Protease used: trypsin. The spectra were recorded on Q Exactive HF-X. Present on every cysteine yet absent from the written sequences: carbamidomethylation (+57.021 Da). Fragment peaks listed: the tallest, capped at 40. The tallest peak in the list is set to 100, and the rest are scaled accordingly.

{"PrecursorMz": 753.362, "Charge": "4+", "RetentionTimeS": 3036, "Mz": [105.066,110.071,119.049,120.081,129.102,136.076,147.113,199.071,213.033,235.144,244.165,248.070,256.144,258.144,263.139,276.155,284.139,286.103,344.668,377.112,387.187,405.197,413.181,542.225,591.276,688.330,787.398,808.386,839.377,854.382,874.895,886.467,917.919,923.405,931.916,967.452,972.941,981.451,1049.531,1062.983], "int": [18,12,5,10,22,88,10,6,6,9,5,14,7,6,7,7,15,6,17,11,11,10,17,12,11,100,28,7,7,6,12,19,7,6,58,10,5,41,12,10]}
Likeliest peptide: SCEINIHGQILHCDANVYVVPWEEK
Confidence in the match: 0.99
Modified residues: only the fixed ones; Bond coverage: 14 of 24; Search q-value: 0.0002; Observed mass: 3009.419 Da
Ions assigned:
* 110.07 = H immonium
* 129.10 = y_1-H2O
* 136.08 = Y immonium
* 147.11 = y_1
* 235.14 = internal VY-CO
* 248.07 = b_2
* 256.14 = internal PW-CO
* 258.14 = y_2-H2O
* 263.14 = internal VY
* 276.16 = y_2
* 284.14 = internal PW
* 344.67 = y_5²⁺
* 377.11 = b_3
* 387.19 = y_3-H2O
* 405.20 = y_3
* 413.18 = internal PWE
* 542.23 = internal PWEE
* 591.28 = y_4
* 688.33 = y_5
* 787.40 = y_6
* 839.38 = b_14²⁺
* 854.38 = b_7
* 874.90 = b_15²⁺
* 886.47 = y_7
* 923.41 = b_16-NH3²⁺
* 931.92 = b_16²⁺
* 972.94 = b_17-NH3²⁺
* 981.45 = b_17²⁺
* 1049.53 = y_8
* 1062.98 = b_18²⁺